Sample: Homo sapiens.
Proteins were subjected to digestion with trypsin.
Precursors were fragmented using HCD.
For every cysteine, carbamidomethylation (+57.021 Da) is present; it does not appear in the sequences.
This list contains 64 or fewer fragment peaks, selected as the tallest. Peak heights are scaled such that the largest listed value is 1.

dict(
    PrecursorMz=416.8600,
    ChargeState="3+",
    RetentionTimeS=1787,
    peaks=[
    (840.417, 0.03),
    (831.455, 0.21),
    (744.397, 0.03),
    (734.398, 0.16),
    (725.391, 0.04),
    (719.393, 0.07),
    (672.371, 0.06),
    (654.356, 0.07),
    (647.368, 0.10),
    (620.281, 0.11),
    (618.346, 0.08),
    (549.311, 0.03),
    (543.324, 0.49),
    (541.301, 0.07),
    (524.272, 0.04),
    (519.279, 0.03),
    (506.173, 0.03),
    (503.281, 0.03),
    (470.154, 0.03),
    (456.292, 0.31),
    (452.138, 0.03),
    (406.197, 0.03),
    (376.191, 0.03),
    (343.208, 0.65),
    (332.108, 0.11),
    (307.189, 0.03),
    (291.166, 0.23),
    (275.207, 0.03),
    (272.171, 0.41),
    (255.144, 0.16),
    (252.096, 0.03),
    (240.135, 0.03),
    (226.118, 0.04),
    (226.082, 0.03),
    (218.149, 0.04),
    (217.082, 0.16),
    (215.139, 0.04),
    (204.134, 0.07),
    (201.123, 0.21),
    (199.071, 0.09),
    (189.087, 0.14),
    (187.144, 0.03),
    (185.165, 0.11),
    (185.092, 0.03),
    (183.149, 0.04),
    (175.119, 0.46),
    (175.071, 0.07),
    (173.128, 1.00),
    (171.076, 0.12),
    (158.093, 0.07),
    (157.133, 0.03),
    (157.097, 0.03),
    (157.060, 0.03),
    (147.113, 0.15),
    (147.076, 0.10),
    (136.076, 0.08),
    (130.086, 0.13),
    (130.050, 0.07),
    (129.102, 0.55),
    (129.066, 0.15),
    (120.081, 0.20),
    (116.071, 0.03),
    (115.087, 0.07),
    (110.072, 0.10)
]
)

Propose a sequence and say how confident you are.
SSSEDAESLAPR [0.99]

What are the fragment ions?
147.076 → a2
157.060 → b2-18
158.093 → y1-17
175.071 → b2
175.119 → y1
255.144 → y2-17
272.171 → y2
332.108 → internal-SED
343.208 → y3
456.292 → y4
506.173 → b5
543.324 → y5
654.356 → y6-18
672.371 → y6
725.391 → y7-18
840.417 → y8-18

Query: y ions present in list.
y1, y2, y3, y4, y5 and y6.